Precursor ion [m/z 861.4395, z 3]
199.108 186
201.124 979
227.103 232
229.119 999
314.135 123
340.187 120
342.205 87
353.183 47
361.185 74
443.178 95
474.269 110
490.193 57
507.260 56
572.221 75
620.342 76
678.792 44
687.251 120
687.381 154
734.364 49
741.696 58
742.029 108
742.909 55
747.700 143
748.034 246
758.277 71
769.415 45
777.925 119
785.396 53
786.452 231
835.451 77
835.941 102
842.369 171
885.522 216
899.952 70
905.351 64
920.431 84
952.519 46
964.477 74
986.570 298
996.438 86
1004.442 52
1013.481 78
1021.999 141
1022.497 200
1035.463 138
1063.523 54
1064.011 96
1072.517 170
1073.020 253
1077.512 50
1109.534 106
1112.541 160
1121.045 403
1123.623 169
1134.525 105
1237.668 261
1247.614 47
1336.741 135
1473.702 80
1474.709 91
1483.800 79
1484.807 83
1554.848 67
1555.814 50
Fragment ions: 361.185 y3 +ADR, 474.269 y4 +L, 687.381 y6 +NV, 786.452 y7 +V, 885.522 y8 +V, 986.570 y9 +T, 1123.623 y10 +H, 1237.668 y11 +N, 1336.741 y12 +V, 1483.800 y13 +F, 1554.848 y14 +A, 777.925 y14^2+, 835.451 y15^2+ +D, 899.952 y16^2+ +E, 964.477 y17^2+ +E, 1021.999 y18^2+ +D, 1072.517 y19^2+ +T, 1121.045 y20^2+ +P, 747.700 y20^3+, 785.396 y21^3+ +L, 229.119 b2 +N[Deamidated]L, 342.205 b3 +L, 769.415 y7-NH3, 1013.481 y18-NH3^2+, 1063.523 y19-H2O^2+, 1064.011 y19-NH3^2+, 1112.541 y20-NH3^2+, 201.124 a2, 199.108 internal-PT, 314.135 internal-PTD, 443.178 internal-PTDE, 572.221 internal-PTDEE, 687.251 internal-PTDEED, 748.034 y20^3+ iso1, 1022.497 y18^2+ iso1, 1073.020 y19^2+ iso1, 1484.807 y13 iso1
Hits:
1) N[Deamidated]LLPTDEEDAFVNHTVVNVLADR: fairly confident, 90%
Chemical formula: C112H176N30O40
Calculated mass: 2581.2660 Da
Observed mass: 2581.297 Da
Residues the ladder does not order: N1-L2, N18-V19, A21-R23

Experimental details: Proteins were digested with trypsin. Instrument used: Q Exactive HF.